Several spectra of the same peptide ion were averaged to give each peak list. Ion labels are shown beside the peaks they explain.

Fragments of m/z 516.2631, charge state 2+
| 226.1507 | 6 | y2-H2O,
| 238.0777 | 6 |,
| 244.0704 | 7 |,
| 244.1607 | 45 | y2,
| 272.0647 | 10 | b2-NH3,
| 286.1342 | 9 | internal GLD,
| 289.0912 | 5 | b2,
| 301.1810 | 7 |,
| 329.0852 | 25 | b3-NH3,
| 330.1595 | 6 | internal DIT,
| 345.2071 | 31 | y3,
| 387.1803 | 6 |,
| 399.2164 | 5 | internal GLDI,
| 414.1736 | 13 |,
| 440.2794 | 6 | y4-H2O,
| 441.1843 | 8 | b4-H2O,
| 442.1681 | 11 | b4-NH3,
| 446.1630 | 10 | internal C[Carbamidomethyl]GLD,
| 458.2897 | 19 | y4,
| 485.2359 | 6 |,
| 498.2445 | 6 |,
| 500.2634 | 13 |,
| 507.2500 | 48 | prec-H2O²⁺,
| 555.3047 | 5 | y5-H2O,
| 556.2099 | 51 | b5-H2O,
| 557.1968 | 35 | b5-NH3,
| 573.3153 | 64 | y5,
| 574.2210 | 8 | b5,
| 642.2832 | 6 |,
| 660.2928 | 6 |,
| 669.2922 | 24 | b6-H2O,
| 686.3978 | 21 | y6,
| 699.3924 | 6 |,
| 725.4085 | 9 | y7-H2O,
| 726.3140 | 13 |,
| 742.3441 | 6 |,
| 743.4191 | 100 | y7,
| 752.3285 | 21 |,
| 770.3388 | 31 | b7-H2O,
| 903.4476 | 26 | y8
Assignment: QC[Carbamidomethyl]GLDITPK (99%)
PTMs: carbamidomethylation on C2; Formula: C43H74N12O15S; Monoisotopic mass: 1030.5117 Da; Protein match: Sucrose synthase 2 (SUS1, P49036); Taxon: Zea mays

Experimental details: Biological source: Zea mays. Fragmented by CID.